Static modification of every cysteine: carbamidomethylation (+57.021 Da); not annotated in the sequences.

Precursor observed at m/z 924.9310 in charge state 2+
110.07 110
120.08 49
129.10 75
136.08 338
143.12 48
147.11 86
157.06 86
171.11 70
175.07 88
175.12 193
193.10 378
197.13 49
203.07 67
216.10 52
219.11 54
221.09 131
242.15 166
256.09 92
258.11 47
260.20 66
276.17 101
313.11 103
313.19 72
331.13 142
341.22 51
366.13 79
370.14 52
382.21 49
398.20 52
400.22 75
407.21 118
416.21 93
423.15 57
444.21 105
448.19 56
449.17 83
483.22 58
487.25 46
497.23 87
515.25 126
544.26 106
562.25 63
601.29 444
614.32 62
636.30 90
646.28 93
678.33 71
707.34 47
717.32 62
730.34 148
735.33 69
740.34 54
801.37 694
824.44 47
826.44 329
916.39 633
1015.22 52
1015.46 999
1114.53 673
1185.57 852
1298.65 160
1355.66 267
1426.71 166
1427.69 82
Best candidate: GYDSAGLAVVDAEGHMTR
How sure: secure
Chemical formula: C77H121N23O28S | Calculated mass: 1847.8472 Da | Precursor mass error: +0.1 ppm | Explained intensity: 77% | Bonds covered: 15 of 17 | Measured neutral mass: 1847.847 Da
Fragment assignments: 110.07 = immonium H, 136.08 = immonium Y, 143.12 = GL-CO internal, 171.11 = GL internal, 175.07 = DS-CO internal, 175.12 = y(1), 193.10 = a(2), 203.07 = DS internal, 216.10 = SAG internal, 221.09 = b(2), 242.15 = AGL internal, 258.11 = AEG internal, 276.17 = y(2), 313.19 = AGLA internal, 331.13 = DSAG internal, 341.22 = GLAV internal, 366.13 = YDS internal, 407.21 = y(3), 423.15 = b(4), 544.26 = y(4), 601.29 = y(5), 646.28 = b(7)-H2O, 678.33 = y(13) 2+, 717.32 = b(8)-H2O, 730.34 = y(6), 735.33 = b(8), 801.37 = y(7), 916.39 = y(8), 1015.46 = y(9), 1114.53 = y(10), 1185.57 = y(11), 1298.65 = y(12), 1355.66 = y(13), 1426.71 = y(14)

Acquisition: The proteins were cleaved with trypsin. MS2 spectra: HCD, acquired on Q Exactive HF.